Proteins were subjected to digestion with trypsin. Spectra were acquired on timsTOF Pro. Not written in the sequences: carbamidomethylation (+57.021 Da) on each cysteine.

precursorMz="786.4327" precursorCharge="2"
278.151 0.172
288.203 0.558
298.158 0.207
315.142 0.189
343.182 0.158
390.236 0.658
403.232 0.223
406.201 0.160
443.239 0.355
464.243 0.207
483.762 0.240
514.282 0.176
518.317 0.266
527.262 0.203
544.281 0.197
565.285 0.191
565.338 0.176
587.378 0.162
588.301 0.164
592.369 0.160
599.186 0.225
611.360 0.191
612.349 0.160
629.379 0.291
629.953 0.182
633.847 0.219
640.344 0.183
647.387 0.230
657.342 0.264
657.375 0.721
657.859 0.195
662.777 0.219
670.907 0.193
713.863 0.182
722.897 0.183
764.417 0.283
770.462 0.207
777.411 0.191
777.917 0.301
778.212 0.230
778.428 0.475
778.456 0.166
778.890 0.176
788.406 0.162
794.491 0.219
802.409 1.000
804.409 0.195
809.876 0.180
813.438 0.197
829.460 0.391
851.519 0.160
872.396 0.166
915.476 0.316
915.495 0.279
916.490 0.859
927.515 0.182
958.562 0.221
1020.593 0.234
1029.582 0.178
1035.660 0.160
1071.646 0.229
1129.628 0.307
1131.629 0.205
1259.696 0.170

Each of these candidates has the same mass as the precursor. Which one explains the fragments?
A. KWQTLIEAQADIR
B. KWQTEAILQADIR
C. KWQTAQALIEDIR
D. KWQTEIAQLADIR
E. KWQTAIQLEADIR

A: KWQTLIEAQADIR.

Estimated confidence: 99%
Fragment ions:
288.203  y2
298.158  b2-NH3
403.232  y3
443.239  b3
527.262  b4-NH3
629.379  a5
640.344  b5-NH3
657.375  b5
770.462  b6
777.917  parent-NH3 2+
802.409  y7
915.495  y8
1129.628  y10